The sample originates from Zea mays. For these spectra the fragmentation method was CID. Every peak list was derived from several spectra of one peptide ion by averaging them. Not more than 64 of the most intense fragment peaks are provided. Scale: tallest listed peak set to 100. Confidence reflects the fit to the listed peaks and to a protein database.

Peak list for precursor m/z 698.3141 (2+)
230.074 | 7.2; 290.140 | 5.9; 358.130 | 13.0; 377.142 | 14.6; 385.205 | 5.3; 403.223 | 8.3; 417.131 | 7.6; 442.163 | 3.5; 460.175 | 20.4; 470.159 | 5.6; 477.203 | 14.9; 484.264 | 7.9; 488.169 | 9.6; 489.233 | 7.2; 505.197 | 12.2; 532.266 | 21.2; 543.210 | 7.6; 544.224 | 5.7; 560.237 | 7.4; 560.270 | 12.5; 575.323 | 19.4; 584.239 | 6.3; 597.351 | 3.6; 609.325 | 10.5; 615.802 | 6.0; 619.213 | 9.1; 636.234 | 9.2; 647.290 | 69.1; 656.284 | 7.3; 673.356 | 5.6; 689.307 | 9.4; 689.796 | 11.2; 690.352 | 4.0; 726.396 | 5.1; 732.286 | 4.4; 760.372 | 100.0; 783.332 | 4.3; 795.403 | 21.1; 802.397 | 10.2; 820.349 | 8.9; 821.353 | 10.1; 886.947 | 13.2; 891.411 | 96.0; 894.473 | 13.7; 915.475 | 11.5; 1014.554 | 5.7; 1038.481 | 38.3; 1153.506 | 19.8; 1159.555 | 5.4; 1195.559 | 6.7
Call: GANDFMLDEIDR (confident, 99%)
PTMs: none
Formula: C58H90N16O22S
Calculated mass: 1394.6136 Da
Order not fixed by the main ion series: G1-N3, D11-R12
Marked peaks: 290.14 y2, 403.22 y3, 532.27 y4, 647.29 y5, 760.37 y6, 891.41 y7, 1038.48 y8, 1153.51 y9, 358.13 b4, 505.20 b5, 636.23 b6, 488.17 b5-NH3, 619.21 b6-NH3, 732.29 b7-NH3, 477.20 a5, 689.31 precursor-H2O(2+), 689.80 precursor-NH3(2+), 230.07 internal ND, 377.14 internal NDF